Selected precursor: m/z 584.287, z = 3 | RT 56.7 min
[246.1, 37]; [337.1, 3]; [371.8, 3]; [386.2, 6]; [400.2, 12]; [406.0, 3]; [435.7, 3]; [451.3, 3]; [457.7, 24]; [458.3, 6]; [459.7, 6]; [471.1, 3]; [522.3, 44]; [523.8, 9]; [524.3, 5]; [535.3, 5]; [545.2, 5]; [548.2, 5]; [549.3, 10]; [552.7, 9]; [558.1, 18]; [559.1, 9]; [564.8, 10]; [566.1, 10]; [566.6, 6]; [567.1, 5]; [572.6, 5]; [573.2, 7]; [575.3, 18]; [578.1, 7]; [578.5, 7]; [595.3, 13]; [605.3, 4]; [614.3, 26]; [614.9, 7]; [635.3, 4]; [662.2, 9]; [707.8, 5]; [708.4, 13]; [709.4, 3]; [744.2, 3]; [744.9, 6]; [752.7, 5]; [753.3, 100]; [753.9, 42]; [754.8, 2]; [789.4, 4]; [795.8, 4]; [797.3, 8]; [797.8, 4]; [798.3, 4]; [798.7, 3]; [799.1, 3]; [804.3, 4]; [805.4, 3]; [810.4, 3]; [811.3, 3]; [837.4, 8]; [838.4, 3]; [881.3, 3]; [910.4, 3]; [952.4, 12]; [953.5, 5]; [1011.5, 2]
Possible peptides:
1) [TMTpro]-NWGHDELAYDAR [0.99]
Mods: a TMTpro tag on the N-terminus; Chemical formula: C71[13C]7H112N20[15N]2O24; Matched intensity: 53%; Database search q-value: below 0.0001; Species: Streptomyces formicae; Neutral mass: 1749.839 Da; Residues whose order the peaks leave open: N1-W2, Y9-D10, A11-R12
Fragment matches:
| m/z | ion |
|---|---|
| 246.1 | y2 |
| 400.2 | b4^2 |
| 457.7 | b5^2 |
| 522.3 | b6^2 |
| 524.3 | y4 |
| 564.8 | y10-H2O^2 |
| 595.3 | y5 |
| 605.3 | b2 |
| 614.3 | b8^2 |
| 662.2 | b3 |
| 708.4 | y6 |
| 709.4 | y6 13C |
| 753.3 | b10^2 |
| 837.4 | y7 |
| 838.4 | y7 13C |
| 952.4 | y8 |
| 953.5 | y8 13C |

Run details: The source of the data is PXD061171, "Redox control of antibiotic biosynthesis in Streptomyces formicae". Sample origin: Streptomyces formicae. Sample details: material: whole-cell biomass; medium: SFM agar; time: 5 days growth. Protease used: trypsin. MS2 spectra: CID, acquired on Orbitrap Eclipse. Expect fragment mass errors of up to 0.5 m/z.